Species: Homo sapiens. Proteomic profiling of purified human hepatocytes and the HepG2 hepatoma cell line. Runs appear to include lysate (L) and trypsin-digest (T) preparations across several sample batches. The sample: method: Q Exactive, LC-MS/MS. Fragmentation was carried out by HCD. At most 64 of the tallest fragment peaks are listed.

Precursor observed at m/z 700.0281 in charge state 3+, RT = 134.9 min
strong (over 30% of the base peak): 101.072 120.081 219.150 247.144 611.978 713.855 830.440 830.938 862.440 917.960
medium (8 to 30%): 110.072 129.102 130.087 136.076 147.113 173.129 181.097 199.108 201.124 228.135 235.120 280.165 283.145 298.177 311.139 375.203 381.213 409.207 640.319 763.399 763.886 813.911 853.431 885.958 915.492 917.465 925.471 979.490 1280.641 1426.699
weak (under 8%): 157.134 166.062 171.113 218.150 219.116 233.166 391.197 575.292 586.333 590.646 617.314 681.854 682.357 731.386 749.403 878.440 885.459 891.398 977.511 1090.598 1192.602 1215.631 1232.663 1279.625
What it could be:
#1 FVQPTVFSNVTDEM(+15.99)RIAK, confident, 99%
Elemental formula: C93H148N24O29S
Theoretical neutral mass: 2097.0565 Da
Precursor mass error: +2.9 ppm
Matched intensity: 73%
Backbone bonds with an ion: 10 of 17
Protein: Aldehyde dehydrogenase 1A1 (ALDH1A1, P00352)
Protein's organism: Homo sapiens
Observed mass: 2097.062 Da
Order taken from the database: F1-V2, T5-V6, N9-V10, D12-I16
Fragment annotation: Imm-Q 101.07; Imm-F 120.08; y1-H2O 129.10; y1-NH3 130.09; y1 147.11; PT-CO internal 171.11; PT-H2O internal 181.10; PT internal 199.11; y2-NH3 201.12; y2 218.15; a2 219.15; VQ internal 228.14; b2 247.14; PTV-H2O internal 280.17; PTV internal 298.18; b3 375.20; y15³⁺ 575.29; y11²⁺ 640.32; y12-CH4SO²⁺ 681.85; y12-CH4SO²⁺+i 682.36; y12²⁺ 713.86; y14²⁺ 813.91; y15-CH4SO²⁺ 830.44; y15-CH4SO²⁺+i 830.94; y15-H2O²⁺ 853.43; y15²⁺ 862.44; y7 878.44; y8-CH4SO 915.49; y16-H2O²⁺ 917.47; y16-NH3²⁺ 917.96; y8 979.49; y10 1192.60; y11-CH4SO 1215.63; y11 1279.63; y12 1426.70